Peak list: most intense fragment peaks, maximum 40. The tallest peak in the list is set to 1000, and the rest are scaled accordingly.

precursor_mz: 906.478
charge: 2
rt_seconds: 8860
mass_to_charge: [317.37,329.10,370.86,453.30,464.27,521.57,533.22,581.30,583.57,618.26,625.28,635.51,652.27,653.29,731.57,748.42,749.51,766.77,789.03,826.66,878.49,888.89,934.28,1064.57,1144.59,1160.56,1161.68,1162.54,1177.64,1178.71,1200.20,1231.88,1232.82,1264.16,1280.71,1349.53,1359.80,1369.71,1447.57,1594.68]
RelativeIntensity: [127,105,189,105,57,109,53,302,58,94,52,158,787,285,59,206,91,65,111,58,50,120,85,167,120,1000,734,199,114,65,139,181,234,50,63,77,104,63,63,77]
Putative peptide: (-17.03)-QVLEQAPEWLNGFVAK (firm)
Calculated monoisotopic mass: 1810.9254 Da
Explained intensity: 70%
Cleavages seen: 10 of 15
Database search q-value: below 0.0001
Protein: 4-diphosphocytidyl-2-C-methyl-D-erythritol kinase (ispE, P62616)
Labelled peaks:
- 317.37: y3 +VAK
- 464.27: y4 +F
- 521.57: y5 +G
- 635.51: y6 +N
- 748.42: y7 +L
- 1160.56: y10 +PEW
- 1231.88: y11 +A
- 1359.80: y12 +Q
- 453.30: b4
- 581.30: b5 +Q
- 652.27: b6 +A
- 878.49: b8 +PE
- 1064.57: b9 +W
- 1177.64: b10 +L
- 1594.68: b14
- 618.26: y6-NH3
- 653.29: b6 M+1
- 1161.68: y10 M+1
- 1178.71: b10 M+1

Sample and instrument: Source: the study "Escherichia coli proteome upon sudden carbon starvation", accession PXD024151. Species: Escherichia coli. Recorded for this sample: material: cells. The digesting enzyme was trypsin. These are CID spectra acquired on LTQ Orbitrap Elite. MS2 resolution: low (0.5 m/z tolerance).